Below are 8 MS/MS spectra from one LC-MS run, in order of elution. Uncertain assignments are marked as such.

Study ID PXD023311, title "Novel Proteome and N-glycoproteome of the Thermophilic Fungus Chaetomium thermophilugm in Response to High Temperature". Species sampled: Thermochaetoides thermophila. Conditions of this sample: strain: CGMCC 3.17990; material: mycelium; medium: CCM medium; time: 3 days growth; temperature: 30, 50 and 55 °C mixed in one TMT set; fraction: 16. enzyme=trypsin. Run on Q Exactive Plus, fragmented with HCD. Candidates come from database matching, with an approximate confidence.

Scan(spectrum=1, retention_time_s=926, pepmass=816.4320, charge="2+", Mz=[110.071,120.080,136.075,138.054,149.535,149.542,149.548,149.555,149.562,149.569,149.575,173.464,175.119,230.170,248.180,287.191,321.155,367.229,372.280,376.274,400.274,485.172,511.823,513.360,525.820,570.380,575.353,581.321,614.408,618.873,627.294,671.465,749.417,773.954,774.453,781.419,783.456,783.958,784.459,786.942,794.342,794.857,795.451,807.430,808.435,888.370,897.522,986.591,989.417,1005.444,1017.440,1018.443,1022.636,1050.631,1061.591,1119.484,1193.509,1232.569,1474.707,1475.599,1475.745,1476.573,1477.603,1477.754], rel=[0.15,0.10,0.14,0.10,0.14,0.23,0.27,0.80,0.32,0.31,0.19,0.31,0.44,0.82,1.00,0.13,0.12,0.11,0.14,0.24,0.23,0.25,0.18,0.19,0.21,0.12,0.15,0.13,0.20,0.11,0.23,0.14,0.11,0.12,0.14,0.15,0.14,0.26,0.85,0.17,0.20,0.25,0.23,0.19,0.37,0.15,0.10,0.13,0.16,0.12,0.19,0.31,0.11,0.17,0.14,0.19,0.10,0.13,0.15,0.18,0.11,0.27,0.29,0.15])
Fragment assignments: 175.119 (y1 +R), 1017.440 (y9), 287.191 (b1 +(+229.16)-G), 400.274 (b2 +L), 513.360 (b3 +L), 614.408 (b4 +T), 897.522 (b7 +PGE), 372.280 (a2), 110.071 (imm H), 136.075 (imm Y), 230.170 (cleaved tag), 1018.443 (y9 iso1)
Assignment: (+229.16)-GLLTPGEYHSGDR isolated at M+1 - 0.50; else something else - 0.50

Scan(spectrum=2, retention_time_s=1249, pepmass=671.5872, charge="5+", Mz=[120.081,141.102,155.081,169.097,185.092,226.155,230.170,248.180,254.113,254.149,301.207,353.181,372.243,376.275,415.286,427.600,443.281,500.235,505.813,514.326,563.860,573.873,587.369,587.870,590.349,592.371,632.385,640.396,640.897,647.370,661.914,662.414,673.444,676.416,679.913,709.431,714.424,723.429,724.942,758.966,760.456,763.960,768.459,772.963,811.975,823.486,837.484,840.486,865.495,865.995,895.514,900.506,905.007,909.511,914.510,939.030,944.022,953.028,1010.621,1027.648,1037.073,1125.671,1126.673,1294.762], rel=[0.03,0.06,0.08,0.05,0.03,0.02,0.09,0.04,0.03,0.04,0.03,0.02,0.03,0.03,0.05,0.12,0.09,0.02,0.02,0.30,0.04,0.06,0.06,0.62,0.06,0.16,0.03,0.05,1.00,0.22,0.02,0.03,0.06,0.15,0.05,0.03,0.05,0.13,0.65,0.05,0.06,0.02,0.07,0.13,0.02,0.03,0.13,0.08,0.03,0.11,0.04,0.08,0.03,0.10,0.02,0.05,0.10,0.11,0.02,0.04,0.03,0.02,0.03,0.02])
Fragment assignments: 376.275 (y1 +K(+229.16)), 673.444 (y4 +PSL), 1027.648 (y7 +PTR), 514.326 (y7^2+), 563.860 (y8^2+ +V), 592.371 (y9^2+ +G), 640.897 (y10^2+ +P), 427.600 (y10^3+), 676.416 (y11^2+ +A), 724.942 (y12^2+ +P), 768.459 (y13^2+ +S), 811.975 (y14^2+ +S), 840.486 (y15^2+ +G), 905.007 (y16^2+ +E), 301.207 (b1 +(+229.16)-A), 372.243 (b2 +A), 443.281 (b3 +A), 590.349 (b4 +F), 647.370 (b5 +G), 760.456 (b6 +I), 587.870 (b8^2+ +GK(+229.16)), 679.913 (b10^2+ +PS), 723.429 (b11^2+ +S), 772.963 (b12^2+ +V), 837.484 (b13^2+ +E), 865.995 (b14^2+ +G), 909.511 (b15^2+ +S), 953.028 (b16^2+ +S), 1037.073 (b18^2+ +PA), 1010.621 (y7-NH3), 505.813 (y7-NH3^2+), 632.385 (y10-NH3^2+), 714.424 (b11-H2O^2+), 763.960 (b12-H2O^2+), 900.506 (b15-H2O^2+), 944.022 (b16-H2O^2+), 415.286 (a3), 141.102 (int(PA-CO)), 155.081 (int(PG)), 169.097 (int(PA)), 185.092 (int(PS)), 254.149 (int(PGV)), 353.181 (int(SPAP)), 500.235 (int(PSSVE)), 120.081 (imm F), 230.170 (cleaved tag)
Assignment: (+229.16)-AAAFGIGK(+229.16)PSSVEGSSPAPGVPTRPSLK(+229.16) isolated at M+1 - 0.99

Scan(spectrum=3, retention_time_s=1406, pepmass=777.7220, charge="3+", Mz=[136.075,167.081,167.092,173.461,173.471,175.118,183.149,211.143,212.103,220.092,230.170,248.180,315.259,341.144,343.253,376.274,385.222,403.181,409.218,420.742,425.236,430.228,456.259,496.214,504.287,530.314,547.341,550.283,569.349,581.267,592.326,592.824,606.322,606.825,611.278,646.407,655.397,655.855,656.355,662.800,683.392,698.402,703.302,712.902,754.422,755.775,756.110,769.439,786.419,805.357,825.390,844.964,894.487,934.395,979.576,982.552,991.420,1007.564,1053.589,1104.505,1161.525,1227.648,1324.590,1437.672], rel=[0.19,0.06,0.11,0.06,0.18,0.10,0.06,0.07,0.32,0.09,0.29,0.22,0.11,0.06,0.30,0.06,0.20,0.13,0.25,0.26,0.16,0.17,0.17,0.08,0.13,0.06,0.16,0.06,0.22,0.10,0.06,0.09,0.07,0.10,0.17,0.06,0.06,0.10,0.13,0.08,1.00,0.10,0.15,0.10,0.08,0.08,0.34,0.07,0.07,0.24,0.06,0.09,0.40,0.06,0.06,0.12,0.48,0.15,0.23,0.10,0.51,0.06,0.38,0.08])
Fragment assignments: 175.118 (y1 +R), 409.218 (y3 +SF), 611.278 (y5 +SD), 805.357 (y6 +H(+57.02)), 403.181 (y6^2+), 934.395 (y7 +E), 991.420 (y8 +G), 496.214 (y8^2+), 1104.505 (y9 +L), 1161.525 (y10 +G), 581.267 (y10^2+), 1324.590 (y11 +Y), 662.800 (y11^2+), 1437.672 (y12 +L), 343.253 (b1 +(+229.16)-L), 569.349 (b3 +PE), 683.392 (b4 +N), 894.487 (b6 +PN), 1007.564 (b7 +L), 1227.648 (b9 +YG), 315.259 (a1), 655.397 (a4), 979.576 (a7), 212.103 (int(NP)), 341.144 (int(PEN)), 136.075 (imm Y), 230.170 (cleaved tag)
Assignment: (+229.16)-LPENPNLYGLGEH(+57.02)SDSFR - 0.75; else something else - 0.25

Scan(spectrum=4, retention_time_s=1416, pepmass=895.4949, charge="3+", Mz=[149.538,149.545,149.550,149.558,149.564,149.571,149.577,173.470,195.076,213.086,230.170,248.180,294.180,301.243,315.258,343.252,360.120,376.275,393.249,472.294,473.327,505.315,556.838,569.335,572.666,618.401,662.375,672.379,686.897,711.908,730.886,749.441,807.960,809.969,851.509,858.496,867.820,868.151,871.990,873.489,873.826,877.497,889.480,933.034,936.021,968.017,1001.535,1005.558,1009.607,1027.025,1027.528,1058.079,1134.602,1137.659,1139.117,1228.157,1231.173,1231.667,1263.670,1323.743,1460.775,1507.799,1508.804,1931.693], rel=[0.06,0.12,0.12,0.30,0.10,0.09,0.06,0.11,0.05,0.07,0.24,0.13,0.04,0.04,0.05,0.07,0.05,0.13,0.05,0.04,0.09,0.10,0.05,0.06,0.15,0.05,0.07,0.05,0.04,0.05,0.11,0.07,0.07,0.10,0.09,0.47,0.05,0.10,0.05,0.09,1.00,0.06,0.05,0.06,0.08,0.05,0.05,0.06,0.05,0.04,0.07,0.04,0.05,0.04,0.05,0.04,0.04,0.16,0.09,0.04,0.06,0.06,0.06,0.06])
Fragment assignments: 376.275 (y1 +K(+229.16)), 505.315 (y2 +E), 618.401 (y3 +I), 749.441 (y4 +M), 877.497 (y5 +Q), 1005.558 (y6 +Q), 1134.602 (y7 +E), 1507.799 (y10 +PYL), 933.034 (y11^2+ +K(+229.16)), 343.252 (b1 +(+229.16)-I), 472.294 (b2 +E), 672.379 (b4 +AE), 968.017 (b12^2+), 315.258 (a1), 873.826 (precursor-CH4SO^3+), 889.480 (precursor-NH3^3+), 230.170 (cleaved tag), 1508.804 (y10 iso1)
Assignment: (+229.16)-IEAEM(+15.99)K(+229.16)PYLEQQMIEK(+229.16) isolated at M+1 - 0.99

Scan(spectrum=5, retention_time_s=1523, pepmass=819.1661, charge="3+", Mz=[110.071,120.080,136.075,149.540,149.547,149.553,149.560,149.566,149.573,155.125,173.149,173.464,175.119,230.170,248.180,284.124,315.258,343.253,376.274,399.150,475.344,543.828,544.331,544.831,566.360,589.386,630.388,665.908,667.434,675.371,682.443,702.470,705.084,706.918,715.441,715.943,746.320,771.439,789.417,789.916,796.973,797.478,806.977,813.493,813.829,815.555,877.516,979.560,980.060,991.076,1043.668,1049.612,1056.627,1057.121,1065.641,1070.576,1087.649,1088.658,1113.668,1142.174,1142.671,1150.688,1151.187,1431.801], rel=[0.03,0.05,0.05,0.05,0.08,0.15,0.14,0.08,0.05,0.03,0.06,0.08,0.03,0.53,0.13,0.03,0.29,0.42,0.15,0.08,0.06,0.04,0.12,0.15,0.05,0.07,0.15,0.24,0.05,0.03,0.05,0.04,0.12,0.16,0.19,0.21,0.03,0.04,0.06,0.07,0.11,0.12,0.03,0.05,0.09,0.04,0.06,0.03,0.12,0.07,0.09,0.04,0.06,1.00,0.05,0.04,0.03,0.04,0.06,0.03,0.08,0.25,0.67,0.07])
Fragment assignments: 376.274 (y1 +K(+229.16)), 475.344 (y2 +V), 589.386 (y3 +N), 702.470 (y4 +I), 815.555 (y5 +L), 1065.641 (y7 +E(+21.98)V), 1431.801 (y11), 1057.121 (y15^2+), 705.084 (y15^3+), 343.253 (b1 +(+229.16)-I), 667.434 (b4 +PVQ), 771.439 (b10^2+), 877.516 (b12^2+ +VL), 991.076 (b14^2+ +IN), 315.258 (a1), 813.493 (precursor-NH3^3+), 682.443 (int(PVQK(+229.16))), 230.170 (cleaved tag), 813.829 (precursor-NH3^3+ iso1)
Assignment: (+229.16)-IPVQK(+229.16)PGPDEVLINVK(+229.16) with a sodium ion in place of a proton (+21.982 Da); the site is not settled - 0.90

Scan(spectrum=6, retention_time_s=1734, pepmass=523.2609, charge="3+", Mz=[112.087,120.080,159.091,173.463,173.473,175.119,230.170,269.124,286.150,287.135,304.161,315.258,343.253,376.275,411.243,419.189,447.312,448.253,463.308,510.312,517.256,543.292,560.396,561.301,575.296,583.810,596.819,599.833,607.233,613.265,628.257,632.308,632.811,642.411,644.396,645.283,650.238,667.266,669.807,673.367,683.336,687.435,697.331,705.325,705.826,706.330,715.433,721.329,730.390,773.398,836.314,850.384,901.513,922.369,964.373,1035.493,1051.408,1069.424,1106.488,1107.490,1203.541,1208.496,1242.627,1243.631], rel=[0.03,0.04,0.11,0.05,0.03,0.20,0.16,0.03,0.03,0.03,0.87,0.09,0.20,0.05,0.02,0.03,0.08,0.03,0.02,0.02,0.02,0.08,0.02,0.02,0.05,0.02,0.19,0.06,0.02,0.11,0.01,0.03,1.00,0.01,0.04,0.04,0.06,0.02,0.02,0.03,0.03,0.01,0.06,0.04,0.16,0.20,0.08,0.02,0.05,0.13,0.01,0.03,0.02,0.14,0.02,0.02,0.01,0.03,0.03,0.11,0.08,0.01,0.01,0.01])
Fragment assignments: 175.119 (y1 +R), 304.161 (y2 +E), 419.189 (y3 +D), 667.266 (y5 +PE(+21.98)), 613.265 (y10^2+), 343.253 (b1 +(+229.16)-I), 644.396 (b4 +PFG), 715.433 (b5 +A), 901.513 (b6 +W), 286.150 (y2-H2O), 287.135 (y2-NH3), 650.238 (y5-NH3), 836.314 (y6-NH3), 964.373 (y8-NH3), 1208.496 (y10-NH3), 315.258 (a1), 687.435 (a5), 517.256 (precursor-H2O^3+), 112.087 (imm R-NH3), 120.080 (imm F), 159.091 (imm W), 230.170 (cleaved tag)
Assignment: (+229.16)-IPFGAWPEDER + a sodium ion in place of a proton (+21.982 Da) (site open) - 0.90

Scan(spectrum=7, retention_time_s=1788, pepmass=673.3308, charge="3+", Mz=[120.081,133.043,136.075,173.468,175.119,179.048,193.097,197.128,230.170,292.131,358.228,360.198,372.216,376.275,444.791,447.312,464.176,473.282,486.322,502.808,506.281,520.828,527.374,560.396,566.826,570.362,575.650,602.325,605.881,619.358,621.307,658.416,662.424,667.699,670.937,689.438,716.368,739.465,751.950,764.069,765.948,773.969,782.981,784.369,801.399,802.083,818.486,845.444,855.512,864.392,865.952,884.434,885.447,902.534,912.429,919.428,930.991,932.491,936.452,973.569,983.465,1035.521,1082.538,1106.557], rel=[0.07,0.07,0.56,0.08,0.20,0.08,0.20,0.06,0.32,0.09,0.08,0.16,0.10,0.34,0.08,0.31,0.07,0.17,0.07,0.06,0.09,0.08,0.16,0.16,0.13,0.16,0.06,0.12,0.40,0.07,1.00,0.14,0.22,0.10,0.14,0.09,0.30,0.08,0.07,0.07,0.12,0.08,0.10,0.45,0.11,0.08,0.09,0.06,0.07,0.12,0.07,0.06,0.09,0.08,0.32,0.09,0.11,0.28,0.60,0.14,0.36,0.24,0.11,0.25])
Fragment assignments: no assignments
Assignment: none found

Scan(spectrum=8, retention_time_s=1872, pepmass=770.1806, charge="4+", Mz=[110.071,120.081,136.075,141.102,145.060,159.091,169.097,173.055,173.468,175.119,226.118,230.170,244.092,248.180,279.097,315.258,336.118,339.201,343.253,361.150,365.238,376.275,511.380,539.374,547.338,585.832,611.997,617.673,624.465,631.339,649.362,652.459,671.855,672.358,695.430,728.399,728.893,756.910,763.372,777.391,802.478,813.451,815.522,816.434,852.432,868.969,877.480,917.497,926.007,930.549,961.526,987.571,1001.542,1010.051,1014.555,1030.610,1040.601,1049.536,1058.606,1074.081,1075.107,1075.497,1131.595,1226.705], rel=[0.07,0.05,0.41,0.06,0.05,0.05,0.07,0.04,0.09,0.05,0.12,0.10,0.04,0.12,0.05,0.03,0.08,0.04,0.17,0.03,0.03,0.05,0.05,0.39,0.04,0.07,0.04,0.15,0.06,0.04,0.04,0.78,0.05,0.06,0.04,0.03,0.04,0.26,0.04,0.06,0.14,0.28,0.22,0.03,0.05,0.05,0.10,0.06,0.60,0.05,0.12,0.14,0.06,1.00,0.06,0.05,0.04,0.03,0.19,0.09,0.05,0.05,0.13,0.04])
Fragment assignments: 175.119 (y1 +R), 802.478 (y8), 917.497 (y9 +D), 1014.555 (y10 +P), 585.832 (y11^2+ +R), 671.855 (y13^2+ +GD), 728.399 (y14^2+ +L), 756.910 (y15^2+ +G), 813.451 (y16^2+ +L), 877.480 (y17^2+ +Q), 926.007 (y18^2+ +P), 617.673 (y18^3+), 961.526 (y19^2+ +A), 1010.051 (y20^2+ +P), 1074.081 (y22^2+ +GA), 1131.595 (y23^2+ +N(+0.98)), 343.253 (b1 +(+229.16)-L), 539.374 (b3 +PV), 652.459 (b4 +L), 815.522 (b5 +Y), 930.549 (b6 +N(+0.98)), 987.571 (b7 +G), 1058.606 (b8 +A), 1226.705 (b10 +PA), 868.969 (y17-NH3^2+), 1001.542 (y20-NH3^2+), 1040.601 (b8-H2O), 315.258 (a1), 511.380 (a3), 624.465 (a4), 1030.610 (a8), 141.102 (int(AP-CO)), 145.060 (int(SG)), 169.097 (int(AP)), 173.055 (int(N(+0.98)G)), 226.118 (int(PQ)), 244.092 (int(N(+0.98)GA)), 279.097 (int(YN(+0.98))), 336.118 (int(YN(+0.98)G)), 339.201 (int(PQL)), 136.075 (imm Y), 230.170 (cleaved tag), 672.358 (y13^2+ iso1)
Assignment: (+229.16)-LPVLYN(+0.98)GAPAPQLGLGDRPDSLAIVSGR isolated at M+1 - 0.90